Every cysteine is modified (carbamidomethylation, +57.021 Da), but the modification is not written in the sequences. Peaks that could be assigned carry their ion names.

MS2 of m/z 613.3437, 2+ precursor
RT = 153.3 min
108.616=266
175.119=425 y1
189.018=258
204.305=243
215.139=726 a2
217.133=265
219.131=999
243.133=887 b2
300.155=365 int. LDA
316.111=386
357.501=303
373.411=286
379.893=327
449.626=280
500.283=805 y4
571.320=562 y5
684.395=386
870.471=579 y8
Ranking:
1. ELLDAIAPLDR (almost certain, 99%)
PTMs: none
Theoretical neutral mass: 1224.6714 Da
Error: +1.2 ppm
Explained intensity: 52%
Bond coverage: 5 of 10
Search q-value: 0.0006
Protein match: Plastid lipid-associated protein/fibrillin conserved domain-containing protein (LOC112276023, A0A2K1IJI4)
Residues: 91-101
Protein's organism: Physcomitrium patens

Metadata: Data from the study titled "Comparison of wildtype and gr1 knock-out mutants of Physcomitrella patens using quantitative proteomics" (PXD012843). Material from Physcomitrium patens was analysed. Experimental condition: material: protonema; treatment: low light; mixed genotypes: wild type background (plastid roGFP2 sensor line) and gr1 knockout. Enzymatic digestion was performed using trypsin. Tandem mass spectra were obtained on Q Exactive by means of HCD fragmentation.